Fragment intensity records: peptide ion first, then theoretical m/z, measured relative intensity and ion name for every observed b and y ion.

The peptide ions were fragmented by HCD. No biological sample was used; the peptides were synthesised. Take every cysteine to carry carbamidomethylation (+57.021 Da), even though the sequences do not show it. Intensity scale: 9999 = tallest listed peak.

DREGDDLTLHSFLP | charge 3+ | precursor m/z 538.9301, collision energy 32
116.071 / 9999 "y1"; 229.155 / 312 "y2"; 272.135 / 74 "b2"; 401.172 / 84 "b7^2"; 401.178 / 84 "b3"; 451.696 / 120 "b8^2"
573.226 / 286 "b5"; 576.768 / 2895 "b10^2"; 620.284 / 5004 "b11^2"; 688.253 / 951 "b6"; 693.818 / 1514 "b12^2"; 750.360 / 550 "b13^2"
801.337 / 190 "b7"; 902.385 / 451 "b8"; 1015.469 / 1565 "b9"; 1152.528 / 110 "b10"

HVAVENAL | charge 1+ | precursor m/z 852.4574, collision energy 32
237.135 / 9999 "b2"; 308.172 / 6650 "b3"; 317.182 / 429 "y3"; 407.240 / 5346 "b4"; 446.225 / 323 "y4"; 536.283 / 3142 "b5"
545.293 / 125 "y5"; 616.330 / 449 "y6"; 650.326 / 2539 "b6"; 721.363 / 2915 "b7"

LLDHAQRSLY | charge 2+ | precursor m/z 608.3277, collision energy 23
182.081 / 755 "y1"; 227.175 / 565 "b2"; 295.165 / 392 "y2"; 342.202 / 280 "b3"; 417.733 / 452 "b7^2"; 437.730 / 3051 "y7^2"
461.249 / 1561 "b8^2"; 479.261 / 892 "b4"; 495.244 / 4065 "y8^2"; 517.791 / 9999 "b9^2"; 538.298 / 735 "y4"; 550.298 / 750 "b5"
551.786 / 1208 "y9^2"; 666.357 / 1160 "y5"; 678.357 / 534 "b6"; 737.394 / 1943 "y6"; 834.458 / 217 "b7"; 874.453 / 791 "y7"
921.490 / 347 "b8"; 989.480 / 1941 "y8"; 1034.574 / 556 "b9"

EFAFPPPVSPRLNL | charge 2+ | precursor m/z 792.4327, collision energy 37
132.102 / 43 "y1"; 277.118 / 4301 "b2"; 348.155 / 2519 "b3"; 448.272 / 2295 "y8^2"; 496.798 / 8119 "y9^2"; 545.324 / 1816 "y10^2"
612.383 / 1276 "y5"; 699.415 / 2436 "y6"; 798.483 / 1212 "y7"; 895.536 / 6308 "y8"; 992.589 / 5756 "y9"; 1089.641 / 9999 "y10"
1236.710 / 356 "y11"; 1307.747 / 268 "y12"

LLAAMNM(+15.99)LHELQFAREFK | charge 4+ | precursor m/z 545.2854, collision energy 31
147.113 / 1410 "y1"; 227.175 / 9203 "b2"; 294.181 / 3491 "y2"; 298.213 / 1444 "b3"; 369.250 / 185 "b4"; 399.219 / 168 "y6^2"
463.248 / 740 "y7^2"; 519.790 / 691 "y8^2"; 522.270 / 234 "y12^3"; 560.284 / 2448 "y13^3"; 579.325 / 549 "y4"; 584.311 / 1224 "y9^2"
603.964 / 6816 "y14^3"; 627.643 / 5615 "y15^3"; 650.362 / 1223 "y5"; 651.322 / 7421 "y16^3"; 652.841 / 5034 "y10^2"; 689.017 / 254 "y17^3"
709.383 / 3816 "y11^2"; 782.901 / 2824 "y12^2"; 797.430 / 2844 "y6"; 839.922 / 9999 "y13^2"; 874.453 / 1334 "b8"; 905.442 / 9096 "y14^2"
925.489 / 1831 "y7"; 940.961 / 4450 "y15^2"; 976.479 / 1644 "y16^2"; 1038.573 / 1136 "y8"; 1167.616 / 869 "y9"; 1304.675 / 865 "y10"

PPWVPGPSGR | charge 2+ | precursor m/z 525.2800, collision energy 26
175.119 / 96 "y1"; 195.113 / 339 "b2"; 285.653 / 687 "y6^2"; 335.188 / 70 "y7^2"; 381.192 / 1042 "b3"; 416.225 / 160 "y4"
428.227 / 53 "y8^2"; 473.247 / 337 "y5"; 476.754 / 4487 "y9^2"; 480.261 / 3198 "b4"; 570.299 / 9999 "y6"; 634.335 / 71 "b6"
669.368 / 1476 "y7"; 818.420 / 65 "b8"; 855.447 / 1505 "y8"; 952.500 / 1459 "y9"

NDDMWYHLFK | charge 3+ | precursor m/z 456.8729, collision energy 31
147.113 / 6367 "y1"; 230.077 / 2337 "b2"; 272.666 / 2546 "y4^2"; 294.181 / 5634 "y2"; 345.104 / 496 "b3"; 354.197 / 7807 "y5^2"
407.265 / 6166 "y3"; 447.237 / 6166 "y6^2"; 512.757 / 3855 "y7^2"; 544.324 / 6537 "y4"; 570.271 / 1538 "y8^2"; 627.784 / 525 "y9^2"
707.388 / 9999 "y5"; 893.467 / 6381 "y6"; 1024.507 / 392 "y7"

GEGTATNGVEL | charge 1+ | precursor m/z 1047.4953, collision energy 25
345.140 / 903 "b4"; 517.225 / 2373 "b6"; 531.277 / 4387 "y5"; 631.268 / 2412 "b7"; 632.325 / 5844 "y6"; 688.290 / 1970 "b8"
703.362 / 1246 "y7"; 787.358 / 9999 "b9"; 861.431 / 2447 "y9"; 916.401 / 9027 "b10"

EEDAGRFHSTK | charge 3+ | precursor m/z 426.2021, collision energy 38
147.113 / 9999 "y1"; 248.160 / 4238 "y2"; 335.193 / 4572 "y3"; 416.725 / 2030 "y7^2"; 452.243 / 7504 "y8^2"; 472.251 / 1878 "y4"
509.757 / 2442 "y9^2"; 619.320 / 475 "y5"; 832.442 / 621 "y7"; 903.480 / 1297 "y8"

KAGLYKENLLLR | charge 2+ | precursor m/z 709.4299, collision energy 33
175.119 / 3139 "y1"; 200.139 / 2180 "b2"; 257.161 / 604 "b3"; 288.203 / 687 "y2"; 370.245 / 1772 "b4"; 401.287 / 464 "y3"
443.279 / 1204 "y7^2"; 514.371 / 741 "y4"; 524.811 / 1503 "y8^2"; 533.308 / 1094 "b5"; 581.353 / 654 "y9^2"; 609.864 / 5756 "y10^2"
628.414 / 3342 "y5"; 645.382 / 5537 "y11^2"; 661.403 / 1013 "b6"; 757.457 / 5912 "y6"; 885.552 / 7631 "y7"; 1017.573 / 539 "b9"
1048.615 / 9999 "y8"; 1130.657 / 809 "b10"; 1161.699 / 1282 "y9"; 1218.720 / 4223 "y10"; 1243.741 / 584 "b11"; 1289.758 / 3996 "y11"

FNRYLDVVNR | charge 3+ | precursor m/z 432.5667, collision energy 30
175.119 / 2563 "y1"; 194.619 / 312 "y3^2"; 209.614 / 240 "b3^2"; 244.153 / 328 "y4^2"; 262.119 / 259 "b2"; 289.162 / 4194 "y2"
291.145 / 155 "b4^2"; 388.230 / 9999 "y3"; 405.201 / 850 "b6^2"; 418.220 / 2352 "b3"; 487.299 / 6269 "y4"; 517.791 / 1903 "y8^2"
574.812 / 7802 "y9^2"; 581.283 / 2282 "b4"; 602.326 / 8300 "y5"; 694.367 / 890 "b5"; 715.410 / 626 "y6"; 809.394 / 6391 "b6"
878.473 / 379 "y7"; 908.462 / 770 "b7"